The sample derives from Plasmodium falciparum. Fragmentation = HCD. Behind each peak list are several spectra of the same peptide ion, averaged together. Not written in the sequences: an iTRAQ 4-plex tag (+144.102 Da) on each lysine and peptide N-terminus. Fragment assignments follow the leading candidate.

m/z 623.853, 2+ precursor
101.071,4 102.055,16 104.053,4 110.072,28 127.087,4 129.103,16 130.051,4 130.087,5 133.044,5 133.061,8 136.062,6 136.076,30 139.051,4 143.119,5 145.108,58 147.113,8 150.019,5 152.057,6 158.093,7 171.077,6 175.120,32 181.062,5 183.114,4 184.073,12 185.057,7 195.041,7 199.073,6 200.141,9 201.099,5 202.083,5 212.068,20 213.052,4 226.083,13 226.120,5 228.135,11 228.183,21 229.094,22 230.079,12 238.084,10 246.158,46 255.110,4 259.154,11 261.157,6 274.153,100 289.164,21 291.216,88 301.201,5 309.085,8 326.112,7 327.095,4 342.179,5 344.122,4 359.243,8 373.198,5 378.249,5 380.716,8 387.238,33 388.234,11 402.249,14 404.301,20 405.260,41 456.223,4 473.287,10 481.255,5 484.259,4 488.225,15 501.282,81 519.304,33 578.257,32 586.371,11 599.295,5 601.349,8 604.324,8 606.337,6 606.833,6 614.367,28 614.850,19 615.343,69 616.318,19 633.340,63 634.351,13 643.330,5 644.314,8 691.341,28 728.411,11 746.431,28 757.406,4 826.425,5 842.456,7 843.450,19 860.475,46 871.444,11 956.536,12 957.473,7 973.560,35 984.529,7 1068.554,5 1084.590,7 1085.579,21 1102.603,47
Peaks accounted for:
291.216: y1 +K
405.260: y2 +N
519.304: y3 +N
746.431: y5 +IN
860.475: y6 +N
973.560: y7 +I
274.153: b1 +E
387.238: b2 +I
501.282: b3 +N
614.367: b4 +I
728.411: b5 +N
842.456: b6 +N
388.234: y2-17
616.318: y4-17
843.450: y6-17
956.536: y7-17
484.259: b3-17
246.158: a1
359.243: a2
473.287: a3
586.371: a4
614.850: precursor-18(2+)
615.343: precursor-17(2+)
200.141: int. IN-28
201.099: int. NN-28
228.135: int. IN
229.094: int. NN
342.179: int. NIN
456.223: int. NINN
102.055: imm. E
145.108: whole tag
Proposed sequence: EININNNK
Reliability: 99%
Modifications: only the fixed ones; Chemical formula: C47[13C]6H91N15[15N]2O17; Matched intensity: 54%; Bond coverage: 7 of 7; Residues whose order the peaks leave open: none